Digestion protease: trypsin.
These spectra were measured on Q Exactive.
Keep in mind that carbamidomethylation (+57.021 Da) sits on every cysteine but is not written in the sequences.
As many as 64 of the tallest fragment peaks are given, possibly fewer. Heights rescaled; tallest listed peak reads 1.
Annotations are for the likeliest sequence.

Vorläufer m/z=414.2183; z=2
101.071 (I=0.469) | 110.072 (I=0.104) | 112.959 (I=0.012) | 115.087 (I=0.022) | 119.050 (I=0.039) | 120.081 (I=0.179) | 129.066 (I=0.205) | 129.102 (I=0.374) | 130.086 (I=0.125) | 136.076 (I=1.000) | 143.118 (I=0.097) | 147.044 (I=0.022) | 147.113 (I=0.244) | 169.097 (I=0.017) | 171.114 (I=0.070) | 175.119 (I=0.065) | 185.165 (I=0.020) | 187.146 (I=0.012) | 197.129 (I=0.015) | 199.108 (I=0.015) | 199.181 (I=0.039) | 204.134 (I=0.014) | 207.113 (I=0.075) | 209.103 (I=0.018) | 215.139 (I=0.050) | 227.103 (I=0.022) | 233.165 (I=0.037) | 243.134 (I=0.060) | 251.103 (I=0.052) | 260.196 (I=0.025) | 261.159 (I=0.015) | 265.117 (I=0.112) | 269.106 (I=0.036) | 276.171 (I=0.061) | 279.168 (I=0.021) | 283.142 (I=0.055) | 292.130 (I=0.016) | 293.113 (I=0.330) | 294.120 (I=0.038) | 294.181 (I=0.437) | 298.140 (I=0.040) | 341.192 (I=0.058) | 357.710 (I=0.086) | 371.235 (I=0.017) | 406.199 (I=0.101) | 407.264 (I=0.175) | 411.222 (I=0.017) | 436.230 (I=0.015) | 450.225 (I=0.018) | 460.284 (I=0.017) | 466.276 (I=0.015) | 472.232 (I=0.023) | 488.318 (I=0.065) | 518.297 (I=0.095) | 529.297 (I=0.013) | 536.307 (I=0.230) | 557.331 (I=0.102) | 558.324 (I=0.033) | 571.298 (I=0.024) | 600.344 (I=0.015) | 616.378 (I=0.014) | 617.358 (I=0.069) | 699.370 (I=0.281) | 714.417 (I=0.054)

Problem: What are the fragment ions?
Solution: y1 +K = 147.11, y2 +F = 294.18, y3 +I = 407.26, y4 +E = 536.31, y5 +Y = 699.37, b2 +GA = 129.07, b3 +Y = 292.13, y1-H2O = 129.10, y1-NH3 = 130.09, y2-H2O = 276.17, y4-H2O = 518.30, a2 = 101.07, int. EI-CO = 215.14, int. IF-CO = 233.17, int. EI = 243.13, int. IF = 261.16, int. YE-CO = 265.12, int. YE = 293.11, int. YEI = 406.20, imm(F) = 120.08, imm(Y) = 136.08

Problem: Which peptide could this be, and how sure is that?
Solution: GAYEIFK (0.98)

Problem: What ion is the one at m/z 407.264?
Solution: Identity of m/z 407.264: y3 - the last 3 residues (IFK), charge 1+.